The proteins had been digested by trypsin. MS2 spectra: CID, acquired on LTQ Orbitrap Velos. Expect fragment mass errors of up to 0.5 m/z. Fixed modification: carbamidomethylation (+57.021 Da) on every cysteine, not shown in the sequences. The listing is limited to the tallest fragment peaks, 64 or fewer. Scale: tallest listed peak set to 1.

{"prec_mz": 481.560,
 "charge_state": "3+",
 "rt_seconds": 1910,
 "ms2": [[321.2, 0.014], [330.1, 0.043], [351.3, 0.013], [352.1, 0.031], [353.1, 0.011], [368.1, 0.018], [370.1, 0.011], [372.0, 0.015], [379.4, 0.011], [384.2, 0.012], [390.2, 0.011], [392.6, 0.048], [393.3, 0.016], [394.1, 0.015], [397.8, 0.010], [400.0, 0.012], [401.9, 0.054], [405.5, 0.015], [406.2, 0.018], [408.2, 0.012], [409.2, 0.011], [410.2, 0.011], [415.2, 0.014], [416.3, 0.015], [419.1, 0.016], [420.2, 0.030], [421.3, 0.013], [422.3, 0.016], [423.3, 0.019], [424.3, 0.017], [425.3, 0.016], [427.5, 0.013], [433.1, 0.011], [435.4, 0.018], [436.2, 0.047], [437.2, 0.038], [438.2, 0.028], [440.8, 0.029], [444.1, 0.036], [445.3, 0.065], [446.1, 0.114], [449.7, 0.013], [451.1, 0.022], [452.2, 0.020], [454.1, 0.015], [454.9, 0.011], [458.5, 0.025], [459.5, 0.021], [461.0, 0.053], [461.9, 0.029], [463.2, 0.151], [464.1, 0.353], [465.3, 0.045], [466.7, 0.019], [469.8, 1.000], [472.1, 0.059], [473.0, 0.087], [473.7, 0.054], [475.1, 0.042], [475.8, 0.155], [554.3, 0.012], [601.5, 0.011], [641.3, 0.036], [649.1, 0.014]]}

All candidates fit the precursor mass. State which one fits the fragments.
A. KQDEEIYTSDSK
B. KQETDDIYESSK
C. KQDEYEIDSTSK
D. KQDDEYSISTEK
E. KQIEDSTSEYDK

Final answer: E, KQIEDSTSEYDK. b and y ions that find a matching peak: 5 for A, 4 for B, 7 for C, 4 for D and 12 for E.

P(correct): 98%
Peak labels:
y5 641.3
y8++ 473.0
b7++ 401.9
b8++ 445.3
parent-H2O+++ 475.8